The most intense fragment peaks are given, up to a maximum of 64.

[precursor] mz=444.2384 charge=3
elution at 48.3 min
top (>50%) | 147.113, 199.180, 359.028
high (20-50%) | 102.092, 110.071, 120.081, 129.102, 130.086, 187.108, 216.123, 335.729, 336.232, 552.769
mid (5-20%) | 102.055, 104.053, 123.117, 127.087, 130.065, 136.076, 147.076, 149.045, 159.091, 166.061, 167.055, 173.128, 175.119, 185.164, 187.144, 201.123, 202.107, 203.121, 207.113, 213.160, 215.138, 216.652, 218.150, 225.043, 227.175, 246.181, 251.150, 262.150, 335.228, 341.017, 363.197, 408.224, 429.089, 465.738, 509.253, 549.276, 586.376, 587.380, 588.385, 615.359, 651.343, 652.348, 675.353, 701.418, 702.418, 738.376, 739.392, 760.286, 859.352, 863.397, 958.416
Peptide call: LISSDGHEFVVK
Reliability: secure
Mods: none
Error: +0.4 ppm
Share of listed intensity explained: 34%
Cleavages seen: 7 of 11
Neutral mass: 1329.693 Da
Order not shown by the fragments: G6-F9
Matched peaks: 102.055 = imm. E | 110.071 = imm. H | 120.081 = imm. F | 129.102 = y1-H2O | 130.086 = y1-NH3 | 147.113 = y1 | 173.128 = y3²⁺ | 199.180 = a2 | 227.175 = b2 | 246.181 = y2 | 408.224 = y7²⁺ | 465.738 = y8²⁺ | 509.253 = y9²⁺ | 552.769 = y10²⁺

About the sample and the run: The peptides come from proteins digested with trypsin. Instrument used: Q Exactive HF-X. Fragmentation used: HCD.